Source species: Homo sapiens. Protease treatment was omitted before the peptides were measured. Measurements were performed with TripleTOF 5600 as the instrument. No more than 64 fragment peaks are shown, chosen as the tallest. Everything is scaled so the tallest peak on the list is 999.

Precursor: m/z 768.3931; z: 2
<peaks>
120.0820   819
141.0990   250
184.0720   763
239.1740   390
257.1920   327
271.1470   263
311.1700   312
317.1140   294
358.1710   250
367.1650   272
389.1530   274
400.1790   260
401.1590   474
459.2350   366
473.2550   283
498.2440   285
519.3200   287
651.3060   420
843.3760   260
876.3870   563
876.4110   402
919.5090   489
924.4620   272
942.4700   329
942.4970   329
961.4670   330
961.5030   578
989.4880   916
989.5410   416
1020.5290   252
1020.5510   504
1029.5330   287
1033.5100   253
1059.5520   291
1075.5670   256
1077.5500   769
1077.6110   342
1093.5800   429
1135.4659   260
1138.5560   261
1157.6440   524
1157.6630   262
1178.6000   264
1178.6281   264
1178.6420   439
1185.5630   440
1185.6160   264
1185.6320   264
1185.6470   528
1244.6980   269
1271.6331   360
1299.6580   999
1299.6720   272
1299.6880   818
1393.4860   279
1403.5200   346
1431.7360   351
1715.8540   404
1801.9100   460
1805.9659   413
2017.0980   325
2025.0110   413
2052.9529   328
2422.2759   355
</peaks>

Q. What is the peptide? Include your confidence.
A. [Gln->pyro-Glu]-QFVTGTCRLPVGGFA
Reliability: confident, 99%

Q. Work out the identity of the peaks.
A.
- 1020.5290: y10+
- 1077.5500: y11+
- 1178.6000: y12+
- 358.1710: b3+
- 459.2350: b4+
- 876.4110: b8+
- 989.4880: b9+
- 1185.6160: b11+
- 1299.6580: b13+
- 1059.5520: y11-H2O+
- 498.2440: b5-H2O+
- 961.5030: a9+
- 311.1700: int PVGG
- 120.0820: immonium F